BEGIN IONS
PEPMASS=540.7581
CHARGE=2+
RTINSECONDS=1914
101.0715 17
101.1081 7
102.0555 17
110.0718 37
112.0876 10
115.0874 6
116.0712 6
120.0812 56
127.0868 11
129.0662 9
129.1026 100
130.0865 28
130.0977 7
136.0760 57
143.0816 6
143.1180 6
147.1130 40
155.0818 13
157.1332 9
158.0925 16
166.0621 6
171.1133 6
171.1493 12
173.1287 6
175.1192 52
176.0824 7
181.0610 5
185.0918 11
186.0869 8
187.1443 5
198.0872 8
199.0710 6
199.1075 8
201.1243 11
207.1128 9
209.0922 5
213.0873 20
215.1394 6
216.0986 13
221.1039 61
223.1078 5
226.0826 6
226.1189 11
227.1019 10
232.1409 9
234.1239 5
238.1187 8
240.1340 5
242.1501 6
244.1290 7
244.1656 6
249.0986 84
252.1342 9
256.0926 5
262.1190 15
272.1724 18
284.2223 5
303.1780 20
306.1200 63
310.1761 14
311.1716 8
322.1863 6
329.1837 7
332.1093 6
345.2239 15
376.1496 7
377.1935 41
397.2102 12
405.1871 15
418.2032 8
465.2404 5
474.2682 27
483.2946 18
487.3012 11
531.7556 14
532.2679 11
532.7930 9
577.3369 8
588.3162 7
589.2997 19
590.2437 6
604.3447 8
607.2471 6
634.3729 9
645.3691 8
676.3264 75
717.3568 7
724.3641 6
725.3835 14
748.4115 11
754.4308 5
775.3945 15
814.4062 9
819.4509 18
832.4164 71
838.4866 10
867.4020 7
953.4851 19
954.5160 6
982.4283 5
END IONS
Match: (-17.03)-QHGVSDELGR (99%)
Modified residues: cyclisation to pyroglutamate on the N-terminus
Elemental formula: C44H69N15O17
Precursor mass error: +1.9 ppm
Bonds covered: 8 of 9
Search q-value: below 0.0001
Residues the ladder does not order: Q1-H2
Identified fragments:
101.0715,imm Q
102.0555,imm E
110.0718,imm H
112.0876,imm R-17
158.0925,y1-17
175.1192,y1
221.1039,a2
226.1189,int(GVS-18)
232.1409,y2
244.1290,int(GVS)
249.0986,b2
306.1200,b3
332.1093,int(SDE)
345.2239,y3
377.1935,a4
405.1871,b4
474.2682,y4
531.7556,parent-18(2+)
589.2997,y5
607.2471,b6
676.3264,y6
775.3945,y7
814.4062,y8-18
832.4164,y8

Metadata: This sample is of Drosophila melanogaster origin. Enzymatic digestion was performed using trypsin. Tandem mass spectra were obtained on Q Exactive by means of HCD fragmentation.